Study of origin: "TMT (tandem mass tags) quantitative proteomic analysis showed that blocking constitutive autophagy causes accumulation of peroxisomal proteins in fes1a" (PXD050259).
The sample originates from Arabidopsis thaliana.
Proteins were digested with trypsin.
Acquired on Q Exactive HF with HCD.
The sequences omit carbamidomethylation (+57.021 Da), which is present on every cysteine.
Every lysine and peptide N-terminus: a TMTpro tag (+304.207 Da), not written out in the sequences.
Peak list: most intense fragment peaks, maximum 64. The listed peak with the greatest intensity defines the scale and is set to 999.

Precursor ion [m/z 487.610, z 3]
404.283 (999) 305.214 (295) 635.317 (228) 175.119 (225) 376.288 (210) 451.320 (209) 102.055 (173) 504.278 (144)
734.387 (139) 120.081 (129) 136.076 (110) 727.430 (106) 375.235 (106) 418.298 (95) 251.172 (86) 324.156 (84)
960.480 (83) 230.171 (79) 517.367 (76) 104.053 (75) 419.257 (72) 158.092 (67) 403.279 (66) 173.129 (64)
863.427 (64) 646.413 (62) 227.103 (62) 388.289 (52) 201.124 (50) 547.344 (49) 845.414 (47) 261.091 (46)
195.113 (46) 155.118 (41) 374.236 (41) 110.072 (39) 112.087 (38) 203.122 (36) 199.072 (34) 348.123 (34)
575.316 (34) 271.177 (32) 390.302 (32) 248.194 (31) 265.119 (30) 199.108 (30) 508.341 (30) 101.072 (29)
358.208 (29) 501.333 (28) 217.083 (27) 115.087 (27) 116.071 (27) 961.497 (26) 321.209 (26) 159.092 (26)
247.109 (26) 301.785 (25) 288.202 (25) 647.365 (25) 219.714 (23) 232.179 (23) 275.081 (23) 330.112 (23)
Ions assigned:
404.28  b1
305.21  cleaved tag
635.32  y5
175.12  y1
376.29  a1
102.06  Imm-E
504.28  y4
734.39  y6
727.43  b4
375.24  y3
324.16  internal PPE
960.48  y8
104.05  Imm-M
158.09  y1-NH3
173.13  internal SI-CO
863.43  y7
227.10  internal PE
201.12  internal SI
845.41  y7-H2O
261.09  internal ME
195.11  internal PP
112.09  Imm-R-NH3
199.07  internal ES-H2O
348.12  internal MES
271.18  y2-NH3
199.11  internal PE-CO
358.21  y3-NH3
501.33  b2
217.08  internal ES
288.20  y2
330.11  internal MES-H2O
ID: VPPEVMESIR
Posterior probability: 99%
Chemical formula: C58[13C]7H110N14[15N]2O19S
Explained intensity: 68%
Cleavages seen: 9 of 9
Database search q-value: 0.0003
Measured neutral mass: 1459.808 Da
Stretches of unproven order: none